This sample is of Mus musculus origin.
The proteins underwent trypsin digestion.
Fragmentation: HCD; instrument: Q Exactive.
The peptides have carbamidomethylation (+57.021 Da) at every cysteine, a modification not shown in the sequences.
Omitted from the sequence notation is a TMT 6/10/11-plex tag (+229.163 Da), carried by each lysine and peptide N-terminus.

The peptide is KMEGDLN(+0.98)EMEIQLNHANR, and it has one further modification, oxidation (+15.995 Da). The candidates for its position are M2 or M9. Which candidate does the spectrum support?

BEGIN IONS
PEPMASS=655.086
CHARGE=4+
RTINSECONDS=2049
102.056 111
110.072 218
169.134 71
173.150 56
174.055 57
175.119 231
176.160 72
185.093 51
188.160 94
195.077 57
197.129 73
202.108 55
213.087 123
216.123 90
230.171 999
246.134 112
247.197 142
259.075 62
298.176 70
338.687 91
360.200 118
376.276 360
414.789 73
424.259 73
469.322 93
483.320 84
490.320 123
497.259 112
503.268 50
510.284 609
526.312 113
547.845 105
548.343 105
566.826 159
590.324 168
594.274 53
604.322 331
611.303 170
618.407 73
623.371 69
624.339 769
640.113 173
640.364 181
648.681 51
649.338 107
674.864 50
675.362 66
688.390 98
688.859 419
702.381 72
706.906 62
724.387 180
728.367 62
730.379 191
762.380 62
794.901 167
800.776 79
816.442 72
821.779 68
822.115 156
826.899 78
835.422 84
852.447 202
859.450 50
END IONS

Ion evidence (b5 2+ at 510.284, b7 2+ at 624.339 and b8 2+ at 688.859) fits M9, not M2. The peptide is KMEGDLN(+0.98)EM(+15.99)EIQLNHANR, with the modification on M9.

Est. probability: 0.99
Peak identities: imm E (102.056); imm H (110.072); y1 (175.119); whole tag (230.171); y3 (360.200); b3 2+ (424.259); y4 (497.259); b5 2+ (510.284); b6 2+ (566.826); y5-NH3 (594.274); y5 (611.303); b7 2+ (624.339); b8 2+ (688.859); y6 (724.387); b9 2+ (762.380); b10 2+ (826.899); y7-NH3 (835.422); y7 (852.447)